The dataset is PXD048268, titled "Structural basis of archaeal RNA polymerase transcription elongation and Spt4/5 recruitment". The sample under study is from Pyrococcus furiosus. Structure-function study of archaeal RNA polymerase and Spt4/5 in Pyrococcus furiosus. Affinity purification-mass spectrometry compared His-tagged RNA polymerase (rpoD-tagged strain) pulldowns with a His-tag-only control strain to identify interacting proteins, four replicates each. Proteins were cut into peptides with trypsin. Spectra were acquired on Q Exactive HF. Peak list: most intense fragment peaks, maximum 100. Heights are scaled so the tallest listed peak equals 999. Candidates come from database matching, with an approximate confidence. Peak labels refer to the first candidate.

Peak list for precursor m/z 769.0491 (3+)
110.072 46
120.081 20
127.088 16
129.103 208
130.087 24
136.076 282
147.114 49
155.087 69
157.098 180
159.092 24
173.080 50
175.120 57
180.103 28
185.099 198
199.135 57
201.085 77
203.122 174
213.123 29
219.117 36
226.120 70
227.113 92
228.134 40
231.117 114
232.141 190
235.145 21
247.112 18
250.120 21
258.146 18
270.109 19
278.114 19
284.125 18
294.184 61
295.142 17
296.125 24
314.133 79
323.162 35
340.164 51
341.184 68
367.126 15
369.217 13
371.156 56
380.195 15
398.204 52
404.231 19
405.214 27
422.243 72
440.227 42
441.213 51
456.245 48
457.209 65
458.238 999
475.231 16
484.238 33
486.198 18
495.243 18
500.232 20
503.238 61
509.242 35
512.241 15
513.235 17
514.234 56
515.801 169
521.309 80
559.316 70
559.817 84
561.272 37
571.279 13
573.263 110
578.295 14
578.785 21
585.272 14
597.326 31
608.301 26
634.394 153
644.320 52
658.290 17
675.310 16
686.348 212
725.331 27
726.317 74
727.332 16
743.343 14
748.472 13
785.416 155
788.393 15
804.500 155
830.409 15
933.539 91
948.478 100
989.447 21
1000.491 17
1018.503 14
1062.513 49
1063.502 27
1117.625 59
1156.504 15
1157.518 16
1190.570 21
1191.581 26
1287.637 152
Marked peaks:
ion	m/z
y1	175.120
y2	232.141
y5	573.263
y6	686.348
y7	785.416
y8	948.478
y9	1062.513
y11	1190.570
y12	1287.637
y12²⁺	644.320
b2	231.117
b4	458.238
b9	1018.503
b4-H2O	440.227
b4-NH3	441.213
b9-H2O	1000.491
a2	203.122
int. PGA	226.120
int. LN	228.134
int. NY-CO	250.120
int. GPD	270.109
int. NY	278.114
int. PEG	284.125
int. PGAN	340.164
int. PDK	341.184
int. GPDK	398.204
imm. Y	136.076
y11+i	1191.581
Likeliest peptide: MVLNGPDKYPGANYVIDPEGR
ID confidence: 0.99
Modified residues: none; Elemental formula: C102H157N27O32S; Theoretical neutral mass: 2304.1209 Da; Explained intensity: 48%; Backbone bonds with an ion: 11 of 20; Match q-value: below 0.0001; Precursor neutral mass: 2304.125 Da